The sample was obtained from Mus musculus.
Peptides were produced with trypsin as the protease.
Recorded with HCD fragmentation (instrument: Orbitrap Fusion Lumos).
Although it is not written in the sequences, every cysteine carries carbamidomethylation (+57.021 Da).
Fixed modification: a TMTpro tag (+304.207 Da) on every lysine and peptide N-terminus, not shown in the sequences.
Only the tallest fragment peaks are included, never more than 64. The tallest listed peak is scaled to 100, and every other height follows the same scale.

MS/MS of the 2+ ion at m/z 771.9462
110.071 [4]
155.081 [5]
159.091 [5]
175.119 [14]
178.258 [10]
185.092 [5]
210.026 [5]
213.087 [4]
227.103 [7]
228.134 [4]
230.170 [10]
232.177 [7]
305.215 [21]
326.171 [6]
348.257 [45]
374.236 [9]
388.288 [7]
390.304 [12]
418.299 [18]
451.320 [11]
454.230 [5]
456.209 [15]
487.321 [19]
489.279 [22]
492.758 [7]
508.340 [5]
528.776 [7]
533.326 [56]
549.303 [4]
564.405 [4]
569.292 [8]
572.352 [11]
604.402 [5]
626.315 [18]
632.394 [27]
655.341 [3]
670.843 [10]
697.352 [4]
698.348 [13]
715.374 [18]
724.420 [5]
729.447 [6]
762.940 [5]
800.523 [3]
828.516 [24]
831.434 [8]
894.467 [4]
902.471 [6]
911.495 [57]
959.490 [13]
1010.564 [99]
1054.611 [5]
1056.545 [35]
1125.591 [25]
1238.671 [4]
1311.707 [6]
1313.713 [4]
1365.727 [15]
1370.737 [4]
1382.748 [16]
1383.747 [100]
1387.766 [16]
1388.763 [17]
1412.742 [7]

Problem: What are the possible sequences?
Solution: IDVPVPEVQSR
P(correct): 99%
Alternative assignments: none in contention

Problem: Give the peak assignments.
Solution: 175.119 y(1) | 227.103 internal PE | 228.134 internal VQ | 305.215 tag ion | 326.171 internal VPE | 390.304 a(1) | 418.299 b(1) | 454.230 internal PEVQ | 489.279 y(4) | 533.326 b(2) | 604.402 a(3) | 632.394 b(3) | 698.348 y(6)-17 | 715.374 y(6) | 729.447 b(4) | 762.940 precursor-18^2+ | 800.523 a(5) | 828.516 b(5) | 894.467 y(8)-17 | 911.495 y(8) | 1010.564 y(9) | 1054.611 b(7) | 1125.591 y(10)

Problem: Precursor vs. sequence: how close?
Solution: Theoretical m/z 771.9442; mass error +2.6 ppm.